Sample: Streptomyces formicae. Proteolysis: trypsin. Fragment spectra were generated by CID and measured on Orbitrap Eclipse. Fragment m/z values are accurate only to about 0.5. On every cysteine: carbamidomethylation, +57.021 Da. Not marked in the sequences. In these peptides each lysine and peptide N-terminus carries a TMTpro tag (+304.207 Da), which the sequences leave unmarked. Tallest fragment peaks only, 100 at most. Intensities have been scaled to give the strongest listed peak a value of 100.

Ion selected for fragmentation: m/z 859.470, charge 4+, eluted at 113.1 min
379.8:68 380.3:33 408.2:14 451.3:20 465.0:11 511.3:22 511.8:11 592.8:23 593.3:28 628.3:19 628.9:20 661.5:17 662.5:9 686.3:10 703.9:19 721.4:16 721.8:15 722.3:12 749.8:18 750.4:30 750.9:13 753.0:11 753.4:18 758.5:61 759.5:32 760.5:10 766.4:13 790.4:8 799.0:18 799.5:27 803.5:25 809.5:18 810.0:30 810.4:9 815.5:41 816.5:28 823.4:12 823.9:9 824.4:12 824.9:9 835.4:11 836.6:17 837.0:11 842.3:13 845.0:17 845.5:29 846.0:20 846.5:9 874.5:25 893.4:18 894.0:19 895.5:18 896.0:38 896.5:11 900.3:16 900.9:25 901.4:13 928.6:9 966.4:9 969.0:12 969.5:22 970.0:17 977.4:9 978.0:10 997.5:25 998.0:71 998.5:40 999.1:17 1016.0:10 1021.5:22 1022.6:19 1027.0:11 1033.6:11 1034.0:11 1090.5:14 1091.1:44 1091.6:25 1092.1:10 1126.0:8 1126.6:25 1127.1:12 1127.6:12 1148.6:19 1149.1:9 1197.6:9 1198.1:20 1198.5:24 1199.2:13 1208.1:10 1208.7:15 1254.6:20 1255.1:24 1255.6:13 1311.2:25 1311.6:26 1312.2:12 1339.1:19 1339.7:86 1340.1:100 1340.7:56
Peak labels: 451.3 [y1], 661.5 [y3], 758.5 [y4], 379.8 [y4^2+], 815.5 [y5], 928.6 [y6], 896.0 [y14^2+], 969.0 [y15^2+], 998.0 [y16^2+], 1090.5 [y18^2+], 835.4 [b6], 1021.5 [b8], 823.4 [b14^2+], 1197.6 [b21^2+], 1339.7 [b24^2+], 662.5 [y3 M+1], 759.5 [y4 M+1], 816.5 [y5 M+1]
Possible identities:
1) LSASTADAYADAGFTAIVQDVILGPPLK, carrying a sodium ion in place of a proton (+21.982 Da) at an undetermined site (confidence 90%)
Observed mass: 3433.851 Da